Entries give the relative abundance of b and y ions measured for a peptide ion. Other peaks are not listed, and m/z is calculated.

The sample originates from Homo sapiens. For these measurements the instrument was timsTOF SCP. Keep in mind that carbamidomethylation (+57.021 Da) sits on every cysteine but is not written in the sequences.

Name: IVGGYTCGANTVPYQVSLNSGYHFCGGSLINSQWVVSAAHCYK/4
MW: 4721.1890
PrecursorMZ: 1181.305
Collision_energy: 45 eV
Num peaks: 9
327.203 64 b4
490.266 100 b5
591.314 61 b6
607.266 55 y4
678.303 61 y5
751.344 48 b7
808.366 74 b8
836.372 55 y7
935.440 57 y8

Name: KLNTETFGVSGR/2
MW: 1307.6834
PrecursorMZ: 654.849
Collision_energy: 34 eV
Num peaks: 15
319.172 100 y3
356.229 47 b3
418.241 65 y4
457.277 79 b4
475.262 78 y5
586.320 37 b5
622.331 85 y6
723.378 21 y7
834.436 66 b7
852.421 53 y8
891.457 35 b8
953.469 42 y9
990.525 45 b9
1067.512 77 y10
1077.557 35 b10

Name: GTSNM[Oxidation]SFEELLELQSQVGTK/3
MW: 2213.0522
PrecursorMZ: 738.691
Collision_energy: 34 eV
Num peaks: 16
305.182 68 y3
374.203 46 y7(2+)
404.250 25 y4
430.745 62 y8(2+)
507.187 40 b5
532.309 59 y5
551.809 61 y10(2+)
619.341 100 y6
741.287 55 b7
747.400 77 y7
860.484 35 y8
870.330 44 b8
989.526 44 y9
999.372 32 b9
1102.610 18 y10
1112.456 53 b10

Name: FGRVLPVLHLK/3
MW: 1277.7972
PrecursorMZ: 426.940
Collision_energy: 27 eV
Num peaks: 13
260.197 30 y2
353.734 69 y6(2+)
361.198 100 b3
397.256 97 y3
460.267 33 b4
510.340 97 y4
566.372 46 y10(2+)
573.351 38 b5
609.408 42 y5
670.404 19 b6
706.461 37 y6
769.472 56 b7
882.556 13 b8

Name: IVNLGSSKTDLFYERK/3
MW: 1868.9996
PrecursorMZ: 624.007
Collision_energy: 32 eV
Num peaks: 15
303.214 52 y2
327.203 76 b3
432.257 44 y3
508.275 15 b10(2+)
595.320 36 y4
600.325 49 y9(2+)
643.841 71 y10(2+)
715.867 100 y12(2+)
742.388 24 y5
772.409 48 y13(2+)
829.431 57 y14(2+)
855.472 47 y6
878.965 31 y15(2+)
970.499 26 y7
1071.547 14 y8

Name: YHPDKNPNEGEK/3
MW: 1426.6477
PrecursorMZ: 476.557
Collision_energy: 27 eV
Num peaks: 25
301.130 28 b2
333.177 41 y3
337.161 26 y6(2+)
378.177 25 b6(2+)
394.183 20 y7(2+)
398.182 9 b3
426.704 25 b7(2+)
458.230 19 y8(2+)
462.219 41 y4
513.209 11 b4
515.744 42 y9(2+)
548.246 22 b9(2+)
564.270 100 y10(2+)
576.262 33 y5
576.757 23 b10(2+)
632.799 27 y11(2+)
641.278 19 b11(2+)
641.304 13 b5
673.315 64 y6
755.347 24 b6
787.358 43 y7
852.400 22 b7
915.453 17 y8
1030.480 13 y9
1127.533 10 y10

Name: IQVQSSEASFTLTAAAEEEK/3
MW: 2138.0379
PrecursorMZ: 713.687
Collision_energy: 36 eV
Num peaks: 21
242.150 40 b2
341.218 69 b3
405.198 47 y3
424.703 68 y8(2+)
469.277 45 b4
534.241 70 y4
556.309 38 b5
605.278 66 y5
643.341 36 b6
676.315 65 y6
747.352 88 y7
772.384 12 b7
843.421 17 b8
848.400 100 y8
930.453 41 b9
949.455 48 y18(2+)
961.484 40 y9
1062.531 40 y10
1178.569 51 b11
1209.600 30 y11
1296.632 43 y12